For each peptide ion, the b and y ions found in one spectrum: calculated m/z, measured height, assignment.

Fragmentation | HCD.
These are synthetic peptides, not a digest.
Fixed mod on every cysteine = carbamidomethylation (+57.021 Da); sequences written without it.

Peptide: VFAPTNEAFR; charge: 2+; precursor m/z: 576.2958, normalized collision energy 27
(175.1190 3) [y1]
(247.1441 60) [b2]
(318.1812 16) [b3]
(322.1874 2) [y2]
(393.2245 3) [y3]
(417.7089 72) [y7 2+]
(453.2274 35) [y8 2+]
(522.2671 3) [y4]
(526.7616 1) [y9 2+]
(636.3100 7) [y5]
(737.3577 13) [y6]
(834.4105 100) [y7]
(905.4476 65) [y8]
(1052.5160 7) [y9]

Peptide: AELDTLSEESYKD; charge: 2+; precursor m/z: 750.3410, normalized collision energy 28
(134.0448 4) [y1]
(201.0870 10) [b2]
(262.1397 44) [y2]
(314.1711 25) [b3]
(425.2031 11) [y3]
(429.1980 24) [b4]
(512.2351 39) [y4]
(530.2457 31) [b5]
(641.2777 25) [y5]
(643.3297 15) [b6]
(730.3618 7) [b7]
(770.3203 16) [y6]
(857.3523 100) [y7]
(970.4364 44) [y8]
(1071.4840 26) [y9]
(1186.5110 50) [y10]

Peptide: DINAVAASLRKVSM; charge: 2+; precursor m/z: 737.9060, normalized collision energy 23
(229.1183 6) [b2]
(237.0903 4) [y2]
(336.1588 2) [y3]
(343.1612 18) [b3]
(414.1983 44) [b4]
(464.2537 5) [y4]
(481.7762 2) [y9 2+]
(513.2667 22) [b5]
(531.3104 5) [y10 2+]
(566.8290 6) [y11 2+]
(570.3302 8) [b11 2+]
(584.3038 9) [b6]
(619.8644 100) [b12 2+]
(620.3549 44) [y5]
(623.8505 29) [y12 2+]
(655.3409 6) [b7]
(663.3804 24) [b13 2+]
(680.3925 21) [y13 2+]
(733.4389 6) [y6]
(742.3730 2) [b8]
(820.4709 16) [y7]
(891.5081 26) [y8]
(962.5452 49) [y9]
(1061.6135 17) [y10]
(1132.6506 4) [y11]
(1139.6531 4) [b11]
(1246.6936 3) [y12]

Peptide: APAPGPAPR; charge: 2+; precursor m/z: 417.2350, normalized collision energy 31
(169.0972 48) [b2]
(220.6344 7) [y4 2+]
(240.1343 14) [b3]
(272.1717 4) [y2]
(297.6715 58) [y6 2+]
(333.1901 3) [y7 2+]
(381.7165 3) [y8 2+]
(440.2616 20) [y4]
(497.2831 32) [y5]
(594.3358 100) [y6]
(665.3729 33) [y7]
(762.4257 5) [y8]

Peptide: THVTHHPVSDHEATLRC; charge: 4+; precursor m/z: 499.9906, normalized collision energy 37
(179.0485 12) [y1]
(239.1139 100) [b2]
(335.1496 14) [y2]
(338.1823 48) [b3]
(357.1775 12) [b6 2+]
(416.8671 5) [b11 3+]
(428.8716 7) [y11 3+]
(439.2299 17) [b4]
(443.7136 24) [y7 2+]
(448.2337 24) [y3]
(455.2381 4) [b8 2+]
(459.8813 2) [b12 3+]
(474.5579 3) [y12 3+]
(483.5604 1) [b13 3+]
(498.7541 1) [b9 2+]
(501.2271 7) [y8 2+]
(517.2429 1) [b14 3+]
(544.7431 28) [y9 2+]
(549.2814 53) [y4]
(553.9267 2) [y14 3+]
(556.2676 25) [b10 2+]
(576.2889 25) [b5]
(586.9495 3) [y15 3+]
(594.2773 19) [y10 2+]
(620.3185 95) [y5]
(624.7971 5) [b11 2+]
(642.8037 52) [y11 2+]
(711.3331 5) [y12 2+]
(713.3478 10) [b6]
(749.3610 53) [y6]
(775.3608 1) [b14 2+]
(886.4200 19) [y7]
(1001.4469 5) [y8]
(1088.4789 19) [y9]
(1111.5280 4) [b10]
(1187.5474 5) [y10]
(1284.6001 4) [y11]

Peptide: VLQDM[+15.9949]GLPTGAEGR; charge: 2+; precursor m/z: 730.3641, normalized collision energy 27
(175.1190 1) [y1]
(213.1598 8) [b2]
(232.1404 6) [y2]
(341.2183 6) [b3]
(361.1830 5) [y3]
(432.2201 2) [y4]
(456.2453 3) [b4]
(489.2416 6) [y5]
(590.2892 3) [y6]
(603.2807 3) [b5]
(624.2879 17) [y12 2+]
(660.3021 4) [b6]
(680.8299 7) [y13 2+]
(687.3420 100) [y7]
(773.3862 10) [b7]
(800.4261 5) [y8]
(857.4476 19) [y9]
(1004.4830 8) [y10]
(1119.5099 24) [y11]
(1247.5685 7) [y12]

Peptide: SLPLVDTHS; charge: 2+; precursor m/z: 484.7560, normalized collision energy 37
(106.0499 7) [y1]
(201.1234 24) [b2]
(243.1088 69) [y2]
(298.1761 3) [b3]
(336.1716 3) [y6 2+]
(344.1565 60) [y3]
(384.6980 41) [y7 2+]
(459.1834 44) [y4]
(558.2518 100) [y5]
(671.3359 75) [y6]
(768.3887 40) [y7]

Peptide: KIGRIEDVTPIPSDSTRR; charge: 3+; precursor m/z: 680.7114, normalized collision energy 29
(175.1190 53) [y1]
(260.1535 60) [y4 2+]
(406.7349 13) [b7 2+]
(409.7094 100) [y7 2+]
(456.2691 7) [b8 2+]
(506.7929 40) [b9 2+]
(514.7778 53) [y9 2+]
(555.3193 53) [b10 2+]
(565.3016 13) [y10 2+]
(611.8613 27) [b11 2+]
(614.8359 87) [y11 2+]
(672.3493 20) [y12 2+]
(812.4625 47) [b7]
(818.4115 87) [y7]
(899.9739 13) [y16 2+]
(933.5076 20) [b17 2+]
(956.5160 7) [y17 2+]
(1012.5786 27) [b9]
(1028.5483 7) [y9]
(1222.7155 20) [b11]

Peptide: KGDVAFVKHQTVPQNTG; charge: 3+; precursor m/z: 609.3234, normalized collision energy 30
(177.0870 35) [y2]
(186.1237 2) [b2]
(291.1299 8) [y3]
(301.1506 8) [b3]
(400.2191 6) [b4]
(419.1885 2) [y4]
(471.2562 7) [b5]
(491.7771 2) [b9 2+]
(516.2413 28) [y5]
(555.8063 7) [b10 2+]
(606.3302 15) [b11 2+]
(618.3246 8) [b6]
(655.8644 100) [b12 2+]
(704.3908 7) [b13 2+]
(717.3930 14) [b7]
(768.4201 44) [b14 2+]
(825.4415 27) [b15 2+]
(845.4880 4) [b8]
(982.5469 1) [b9]
(1310.7216 10) [b12]

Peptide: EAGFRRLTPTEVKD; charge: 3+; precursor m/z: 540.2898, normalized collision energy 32
(134.0448 3) [y1]
(262.1397 10) [y2]
(361.2082 4) [y3]
(565.3093 7) [b10 2+]
(629.8306 100) [b11 2+]
(679.3647 37) [b12 2+]
(743.4122 5) [b13 2+]

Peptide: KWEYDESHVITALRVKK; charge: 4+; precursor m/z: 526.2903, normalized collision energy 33
(147.1128 95) [y1]
(275.2078 14) [y2]
(315.1815 24) [b2]
(357.7529 10) [y6 2+]
(374.2762 10) [y3]
(388.9240 76) [y10 3+]
(408.2767 43) [y7 2+]
(417.9347 76) [y11 3+]
(444.2242 19) [b3]
(460.9489 19) [y12 3+]
(464.8188 100) [y8 2+]
(499.2912 14) [y13 3+]
(514.3530 100) [y9 2+]
(530.3773 19) [y4]
(538.2276 76) [b8 2+]
(553.6457 29) [y14 3+]
(582.8824 62) [y10 2+]
(587.7618 29) [b9 2+]
(596.6599 14) [y15 3+]
(607.2875 10) [b4]
(609.9844 10) [b15 3+]
(626.3984 43) [y11 2+]
(643.4614 24) [y5]
(644.3038 5) [b10 2+]
(652.6828 33) [b16 3+]
(658.6863 57) [y16 3+]
(690.9197 29) [y12 2+]
(714.4985 38) [y6]
(722.3144 38) [b5]
(748.4332 67) [y13 2+]
(815.5461 100) [y7]
(829.9648 100) [y14 2+]
(851.3570 19) [b6]
(894.4861 48) [y15 2+]
(914.4730 19) [b15 2+]
(928.6302 62) [y8]
(938.3890 29) [b7]
(1027.6986 19) [y9]
(1075.4480 10) [b8]